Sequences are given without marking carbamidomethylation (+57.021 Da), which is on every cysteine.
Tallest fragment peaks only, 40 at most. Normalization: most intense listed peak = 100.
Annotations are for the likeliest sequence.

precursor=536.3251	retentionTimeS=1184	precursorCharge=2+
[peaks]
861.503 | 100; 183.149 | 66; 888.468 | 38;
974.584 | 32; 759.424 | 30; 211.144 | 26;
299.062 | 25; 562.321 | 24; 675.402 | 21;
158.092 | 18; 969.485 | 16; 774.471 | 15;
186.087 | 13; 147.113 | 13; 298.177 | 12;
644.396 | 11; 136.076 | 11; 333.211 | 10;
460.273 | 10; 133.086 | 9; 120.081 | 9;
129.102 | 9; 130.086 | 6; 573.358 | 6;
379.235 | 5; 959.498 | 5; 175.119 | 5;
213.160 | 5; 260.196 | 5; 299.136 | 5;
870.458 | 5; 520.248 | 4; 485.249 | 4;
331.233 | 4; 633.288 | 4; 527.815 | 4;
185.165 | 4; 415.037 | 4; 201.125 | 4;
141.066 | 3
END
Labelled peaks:
m/z 147.113: y1
m/z 333.211: y3
m/z 562.321: y5
m/z 675.402: y6
m/z 774.471: y7
m/z 861.503: y8
m/z 974.584: y9
m/z 211.144: b2
m/z 298.177: b3
m/z 129.102: y1-H2O
m/z 130.086: y1-NH3
m/z 379.235: b4-H2O
m/z 183.149: a2
m/z 527.815: prec-NH3++
m/z 185.165: internal VL-CO
m/z 201.125: internal LS
m/z 213.160: internal VL
Top hit: PLSVLTQSVK
Chance of being right: 99%
Lower-ranked matches: none close
Modified residues: none | Elemental formula: C48H86N12O15 | Calculated mass: 1070.6336 Da | Precursor mass error: +1.9 ppm | Intensity explained: 59% | Precursor neutral mass: 1070.636 Da | Stretches of unproven order: T6-Q7, S8-V9

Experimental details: Sample origin: Homo sapiens. Conditions of this sample: run type: fraction series; strain: HEK293; material: cells; fraction: 08. Fragmentation technique: HCD.